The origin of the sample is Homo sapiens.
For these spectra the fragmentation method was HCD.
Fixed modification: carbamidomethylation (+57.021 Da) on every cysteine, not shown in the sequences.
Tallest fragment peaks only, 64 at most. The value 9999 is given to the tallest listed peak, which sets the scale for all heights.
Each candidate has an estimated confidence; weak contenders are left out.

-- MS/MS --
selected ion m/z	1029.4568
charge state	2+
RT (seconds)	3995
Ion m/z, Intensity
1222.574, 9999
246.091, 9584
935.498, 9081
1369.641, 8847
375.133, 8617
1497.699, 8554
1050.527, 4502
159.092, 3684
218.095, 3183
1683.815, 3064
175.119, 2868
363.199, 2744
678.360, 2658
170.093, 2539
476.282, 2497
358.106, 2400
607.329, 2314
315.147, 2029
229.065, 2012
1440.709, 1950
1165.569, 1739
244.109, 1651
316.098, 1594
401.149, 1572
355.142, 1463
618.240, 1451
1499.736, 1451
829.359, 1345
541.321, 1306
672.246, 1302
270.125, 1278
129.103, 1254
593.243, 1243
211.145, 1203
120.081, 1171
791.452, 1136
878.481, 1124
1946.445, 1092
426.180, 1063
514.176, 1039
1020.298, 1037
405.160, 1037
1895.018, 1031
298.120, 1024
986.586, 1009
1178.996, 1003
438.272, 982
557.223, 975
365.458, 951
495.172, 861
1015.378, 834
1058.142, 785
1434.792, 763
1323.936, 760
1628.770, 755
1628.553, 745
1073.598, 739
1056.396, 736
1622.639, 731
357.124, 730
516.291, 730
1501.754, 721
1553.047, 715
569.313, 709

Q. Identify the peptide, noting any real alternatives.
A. NMEWGAFGDDGSLAMLSTR
Probability: 99%

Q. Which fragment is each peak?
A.
175.12 y(1)
363.20 y(3)
476.28 y(4)
607.33 y(5)
678.36 y(6)
791.45 y(7)
878.48 y(8)
935.50 y(9)
1050.53 y(10)
1222.57 y(12)
1369.64 y(13)
1497.70 y(15)
246.09 b(2)
375.13 b(3)
618.24 b(5)
229.07 b(2)-NH3
357.12 b(3)-H2O
358.11 b(3)-NH3
672.25 b(6)-NH3
218.10 a(2)
244.11 int(WG)
315.15 int(WGA)
120.08 immonium F
159.09 immonium W

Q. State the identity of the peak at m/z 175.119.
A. You are looking at y(1) at m/z 175.119, which corresponds to the last residue (R), charge 1+.

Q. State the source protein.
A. Hexokinase-3 (HK3, P52790), residues 712 to 730.

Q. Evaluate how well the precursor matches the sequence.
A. The computed m/z is 1029.4564; the error is therefore +0.4 ppm.